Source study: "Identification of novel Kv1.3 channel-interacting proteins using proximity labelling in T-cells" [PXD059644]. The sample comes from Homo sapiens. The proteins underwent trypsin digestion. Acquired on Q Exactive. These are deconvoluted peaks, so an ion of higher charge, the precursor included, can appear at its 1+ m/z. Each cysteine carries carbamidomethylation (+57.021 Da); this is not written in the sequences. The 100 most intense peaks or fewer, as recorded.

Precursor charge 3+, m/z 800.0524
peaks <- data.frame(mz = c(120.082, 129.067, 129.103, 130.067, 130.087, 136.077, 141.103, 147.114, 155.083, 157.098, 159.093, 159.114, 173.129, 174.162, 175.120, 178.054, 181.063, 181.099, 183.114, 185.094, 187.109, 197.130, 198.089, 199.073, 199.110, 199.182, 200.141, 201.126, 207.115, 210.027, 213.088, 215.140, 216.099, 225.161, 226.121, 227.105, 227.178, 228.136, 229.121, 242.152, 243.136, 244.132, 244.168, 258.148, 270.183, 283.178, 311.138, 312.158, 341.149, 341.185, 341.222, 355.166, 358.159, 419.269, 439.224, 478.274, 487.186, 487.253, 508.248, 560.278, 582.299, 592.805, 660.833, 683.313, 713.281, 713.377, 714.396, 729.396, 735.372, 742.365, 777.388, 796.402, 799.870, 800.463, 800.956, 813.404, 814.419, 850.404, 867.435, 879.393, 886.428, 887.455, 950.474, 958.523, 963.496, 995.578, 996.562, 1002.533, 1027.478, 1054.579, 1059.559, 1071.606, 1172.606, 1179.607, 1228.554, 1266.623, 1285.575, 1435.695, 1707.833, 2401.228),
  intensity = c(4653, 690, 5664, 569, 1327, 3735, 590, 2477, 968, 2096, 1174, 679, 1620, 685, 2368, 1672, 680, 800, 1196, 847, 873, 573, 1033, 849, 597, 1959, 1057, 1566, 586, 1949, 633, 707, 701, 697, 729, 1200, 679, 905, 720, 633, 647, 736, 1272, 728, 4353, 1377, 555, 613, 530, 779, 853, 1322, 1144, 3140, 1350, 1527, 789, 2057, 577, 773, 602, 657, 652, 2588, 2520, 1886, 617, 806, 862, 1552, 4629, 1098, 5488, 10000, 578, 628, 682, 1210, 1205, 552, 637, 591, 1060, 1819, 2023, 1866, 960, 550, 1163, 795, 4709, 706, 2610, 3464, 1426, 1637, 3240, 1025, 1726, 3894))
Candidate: GVLLEDPEQGGEDPGKPSDAM[Oxidation]LK (fairly high, 90%)
PTMs: oxidation on M21; Formula: C101H164N26O39S; Share of listed intensity explained: 20%; Cleavages seen: 6 of 22; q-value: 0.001; Protein match: Phosphatase and actin regulator 4 (PHACTR4, Q8IZ21); Measured neutral mass: 2397.135 Da
Identified fragments:
129.10 a2
1059.56 y10
777.39 y7
270.18 b3
147.11 y1
157.10 b2
1707.83 y17-CH4SO
478.27 y4
283.18 internal PGK
130.09 y1-NH3
355.17 internal PEQ